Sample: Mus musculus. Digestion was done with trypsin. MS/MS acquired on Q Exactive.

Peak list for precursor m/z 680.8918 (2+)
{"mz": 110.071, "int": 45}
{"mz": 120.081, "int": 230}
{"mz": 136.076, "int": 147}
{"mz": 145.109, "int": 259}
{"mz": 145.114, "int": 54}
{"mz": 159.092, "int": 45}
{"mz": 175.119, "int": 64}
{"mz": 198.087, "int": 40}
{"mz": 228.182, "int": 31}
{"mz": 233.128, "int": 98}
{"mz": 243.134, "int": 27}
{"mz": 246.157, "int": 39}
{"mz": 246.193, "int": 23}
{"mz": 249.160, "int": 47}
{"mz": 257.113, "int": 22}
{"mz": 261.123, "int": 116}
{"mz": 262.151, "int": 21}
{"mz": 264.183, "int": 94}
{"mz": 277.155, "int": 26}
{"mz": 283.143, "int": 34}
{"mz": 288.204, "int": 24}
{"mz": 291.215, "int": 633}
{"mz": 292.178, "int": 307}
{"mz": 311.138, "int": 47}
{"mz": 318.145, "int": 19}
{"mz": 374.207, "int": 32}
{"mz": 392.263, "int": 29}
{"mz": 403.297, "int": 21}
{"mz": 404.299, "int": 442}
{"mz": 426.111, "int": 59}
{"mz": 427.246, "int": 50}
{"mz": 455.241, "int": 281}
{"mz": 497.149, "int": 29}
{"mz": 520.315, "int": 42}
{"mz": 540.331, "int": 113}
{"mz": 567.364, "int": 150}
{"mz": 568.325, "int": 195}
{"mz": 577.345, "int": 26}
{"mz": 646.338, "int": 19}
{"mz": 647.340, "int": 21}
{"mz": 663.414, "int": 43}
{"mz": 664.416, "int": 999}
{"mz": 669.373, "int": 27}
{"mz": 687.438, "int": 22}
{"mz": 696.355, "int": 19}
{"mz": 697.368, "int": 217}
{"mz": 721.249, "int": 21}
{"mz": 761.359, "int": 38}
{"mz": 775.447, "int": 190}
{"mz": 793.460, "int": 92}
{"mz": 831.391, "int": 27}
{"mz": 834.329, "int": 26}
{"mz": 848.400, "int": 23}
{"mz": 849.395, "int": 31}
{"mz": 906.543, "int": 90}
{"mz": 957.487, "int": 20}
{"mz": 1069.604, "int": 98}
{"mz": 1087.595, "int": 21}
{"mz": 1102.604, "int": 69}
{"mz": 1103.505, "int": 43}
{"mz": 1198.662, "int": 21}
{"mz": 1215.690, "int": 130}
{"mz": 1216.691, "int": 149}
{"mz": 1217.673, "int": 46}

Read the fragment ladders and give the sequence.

The precursor ion at m/z 680.8918 carries charge 2+, so its neutral mass is 1359.769 Da.

y ions read from the C-terminal end; the starting point is water plus a proton (19.018):
y1 291.215: +272.197 = K(+144.10)
y2 404.299: +113.084 = L/I
y3 567.364: +163.065 = Y
y4 664.416: +97.052 = P
y5 793.460: +129.044 = E
y6 906.543: +113.083 = L/I
y7 1069.604: +163.061 = Y
Between the last y ion and the whole peptide (MH+): 291.17 = F with the terminal +144.10

Reading the b ions from the N-terminus, with a proton (1.007) as the start:
b1 292.178: +291.171 = F with the terminal +144.10
b2 455.241: +163.063 = Y
b3 568.325: +113.084 = L/I
b4 697.368: +129.043 = E
b6 957.487: +260.119 = possibly L/I + M(+15.99), or P + Y
Gap between the last b ion and the whole peptide (MH+, less water): 385.28 = possibly K(+144.10) + L/I

Result: (+144.10)-FYLEPYLK(+144.10), 1359.768 Da (calculated). Telling L from I takes more than these masses.

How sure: 0.99
Fragment assignments: 664.42 [y(4)] | 291.22 [y(1)] | 404.30 [y(2)] | 292.18 [b(1)] | 455.24 [b(2)] | 145.11 [intact tag] | 120.08 [imm F] | 697.37 [b(4)] | 568.33 [b(3)] | 775.45 [y(5)-H2O] | 567.36 [y(3)] | 136.08 [imm Y] | 261.12 [internal PY] | 540.33 [a(3)] | 233.13 [internal PY-CO] | 1069.60 [y(7)] | 264.18 [a(1)] | 793.46 [y(5)] | 906.54 [y(6)] | 427.25 [a(2)] | 249.16 [internal YL-CO] | 374.21 [internal PYL] | 669.37 [a(4)] | 243.13 [internal LE] | 277.16 [internal YL] | 957.49 [b(6)]